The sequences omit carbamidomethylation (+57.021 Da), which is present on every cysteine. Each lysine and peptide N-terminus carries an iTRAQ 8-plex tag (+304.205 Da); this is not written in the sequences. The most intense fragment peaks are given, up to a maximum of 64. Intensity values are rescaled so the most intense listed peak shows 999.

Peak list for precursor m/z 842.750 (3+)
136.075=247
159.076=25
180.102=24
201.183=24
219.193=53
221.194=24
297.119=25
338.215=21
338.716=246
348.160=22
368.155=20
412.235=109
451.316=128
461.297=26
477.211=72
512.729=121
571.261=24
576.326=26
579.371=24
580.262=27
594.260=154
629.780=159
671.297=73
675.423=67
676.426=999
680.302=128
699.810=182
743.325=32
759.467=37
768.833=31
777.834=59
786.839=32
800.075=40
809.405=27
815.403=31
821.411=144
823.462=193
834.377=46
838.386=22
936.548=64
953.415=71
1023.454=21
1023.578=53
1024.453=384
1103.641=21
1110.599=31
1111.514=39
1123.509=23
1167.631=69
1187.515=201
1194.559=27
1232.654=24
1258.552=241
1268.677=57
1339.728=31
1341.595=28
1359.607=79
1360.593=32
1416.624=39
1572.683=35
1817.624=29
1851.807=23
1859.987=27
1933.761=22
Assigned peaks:
| m/z | ion |
|---|---|
| 136.075 | imm Y |
| 159.076 | int(TG) |
| 338.716 | y(3)++ |
| 348.160 | int(SLM[Oxidation]) |
| 412.235 | y(4)++ |
| 451.316 | y(1) |
| 461.297 | b(2) |
| 576.326 | b(3) |
| 579.371 | y(2) |
| 676.426 | y(3) |
| 759.467 | y(4)-CH4SO |
| 821.411 | prec-CH4SO+++ |
| 823.462 | y(4) |
| 838.386 | b(5) |
| 936.548 | y(5) |
| 953.415 | b(6) |
| 1023.578 | y(6) |
| 1024.453 | b(7) |
| 1103.641 | y(8)-CH4SO |
| 1110.599 | y(7) |
| 1123.509 | b(8)-CH4SO |
| 1167.631 | y(8) |
| 1187.515 | b(8) |
| 1194.559 | b(9)-CH4SO |
| 1258.552 | b(9) |
| 1268.677 | y(9) |
| 1339.728 | y(10) |
| 1341.595 | b(10)-H2O |
| 1359.607 | b(10) |
| 1360.593 | b(10) iso1 |
| 1416.624 | b(11) |
| 1572.683 | b(13)-H2O |
Shortlist:
1) GVDM[Oxidation]DDAYATGSSLM[Oxidation]PQK (secure)
PTMs: oxidation on M4 and oxidation on M15
Molecular formula: C92[13C]14H172N26[15N]2O38S2
Matched intensity: 69%
Precursor neutral mass: 2525.228 Da
Residues whose order the peaks leave open: G1-V2, M4-D5

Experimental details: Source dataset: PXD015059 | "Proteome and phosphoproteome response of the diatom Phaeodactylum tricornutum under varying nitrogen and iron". This sample is of Phaeodactylum tricornutum origin. Conditions of this sample: material: cells; fraction: fraction 1. The mass spectrometer used for acquisition was LTQ Orbitrap Velos.